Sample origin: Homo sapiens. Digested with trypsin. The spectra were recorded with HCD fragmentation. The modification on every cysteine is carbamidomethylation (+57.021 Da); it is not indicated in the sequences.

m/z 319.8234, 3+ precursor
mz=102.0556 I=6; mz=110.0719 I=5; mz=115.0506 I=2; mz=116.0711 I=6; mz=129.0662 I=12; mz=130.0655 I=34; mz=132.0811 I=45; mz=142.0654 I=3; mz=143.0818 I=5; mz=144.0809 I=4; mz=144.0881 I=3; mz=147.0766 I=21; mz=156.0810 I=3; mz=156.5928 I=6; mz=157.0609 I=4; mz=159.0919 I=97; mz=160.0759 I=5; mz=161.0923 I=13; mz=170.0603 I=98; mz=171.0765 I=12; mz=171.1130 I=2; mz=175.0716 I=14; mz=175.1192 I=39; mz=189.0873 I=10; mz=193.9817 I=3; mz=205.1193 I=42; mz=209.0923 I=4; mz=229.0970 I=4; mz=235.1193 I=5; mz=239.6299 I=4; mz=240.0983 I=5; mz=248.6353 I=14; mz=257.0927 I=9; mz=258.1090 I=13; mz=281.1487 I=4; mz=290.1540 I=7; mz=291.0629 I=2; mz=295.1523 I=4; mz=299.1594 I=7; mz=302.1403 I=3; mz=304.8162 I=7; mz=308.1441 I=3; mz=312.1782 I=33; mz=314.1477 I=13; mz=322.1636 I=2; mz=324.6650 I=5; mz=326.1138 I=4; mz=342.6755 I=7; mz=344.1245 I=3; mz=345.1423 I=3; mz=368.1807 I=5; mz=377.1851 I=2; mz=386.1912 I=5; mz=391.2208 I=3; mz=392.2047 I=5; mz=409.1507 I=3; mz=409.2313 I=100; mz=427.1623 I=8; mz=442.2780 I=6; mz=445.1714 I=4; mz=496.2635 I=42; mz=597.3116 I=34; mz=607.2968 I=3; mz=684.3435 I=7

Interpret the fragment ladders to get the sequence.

With m/z 319.8234 and charge 3+, the precursor has a neutral mass of 956.448 Da.

Start at 19.018 (water plus a proton) and follow the y series from the C-terminus:
y1 175.1192: +156.1014 = R
y2 312.1782: +137.0590 = H
y3 409.2313: +97.0531 = P
y4 496.2635: +87.0322 = S
y5 597.3116: +101.0481 = T
y6 684.3435: +87.0319 = S
MH+ minus the last y ion: 273.11 = possibly C(+57.02) + L/I, or S + W (order not shown)

So far the sequence reads {273.11}STSPHR, with masses in place of the unread parts.

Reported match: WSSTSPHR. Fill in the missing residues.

273.11 Da is WS, whose residues add up to 273.111.
Whole peptide: calculated 956.446 Da, measured 956.448.

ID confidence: 0.99
Matched peaks: 175.1192 y1+; 312.1782 y2+; 156.5928 y2++; 409.2313 y3+; 205.1193 y3++; 496.2635 y4+; 248.6353 y4++; 597.3116 y5+; 299.1594 y5++; 684.3435 y6+; 342.6755 y6++; 386.1912 y7++; 295.1523 y2-NH3+; 391.2208 y3-H2O+; 392.2047 y3-NH3+; 239.6299 y4-H2O++; 290.1540 y5-H2O++; 377.1851 y7-H2O++; 314.1477 precursor-NH3+++; 147.0766 internal SS-CO; 157.0609 internal SS-H2O; 161.0923 internal ST-CO; 171.0765 internal ST-H2O; 175.0716 internal SS; 189.0873 internal ST; 235.1193 internal PH; 110.0719 imm. H; 159.0919 imm. W